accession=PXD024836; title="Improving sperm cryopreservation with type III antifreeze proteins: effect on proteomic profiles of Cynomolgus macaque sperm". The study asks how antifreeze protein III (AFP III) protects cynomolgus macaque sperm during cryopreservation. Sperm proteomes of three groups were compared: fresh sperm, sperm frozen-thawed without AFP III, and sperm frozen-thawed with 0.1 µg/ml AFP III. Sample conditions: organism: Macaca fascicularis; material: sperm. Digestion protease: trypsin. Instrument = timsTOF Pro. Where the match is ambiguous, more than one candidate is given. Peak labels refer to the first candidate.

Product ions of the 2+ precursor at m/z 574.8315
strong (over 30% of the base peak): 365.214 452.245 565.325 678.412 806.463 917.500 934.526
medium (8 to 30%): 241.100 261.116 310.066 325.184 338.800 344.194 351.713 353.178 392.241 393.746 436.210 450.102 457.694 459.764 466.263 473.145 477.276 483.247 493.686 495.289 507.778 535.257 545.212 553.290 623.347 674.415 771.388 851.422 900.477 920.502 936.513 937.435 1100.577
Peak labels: 565.325 -> y5 | 806.463 -> y7 | 917.500 -> y8-NH3 | 934.526 -> y8 | 678.412 -> y6 | 452.245 -> y4 | 365.214 -> y3 | 325.184 -> b3-H2O
Assignment: TLQQILSAFK
How sure: high
Modifications: none
Calculated mass: 1147.6601 Da
Error: -10.1 ppm
Share of listed intensity explained: 49%
Bonds covered: 6 of 9
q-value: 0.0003
Residues the ladder does not order: T1-L2, A8-K10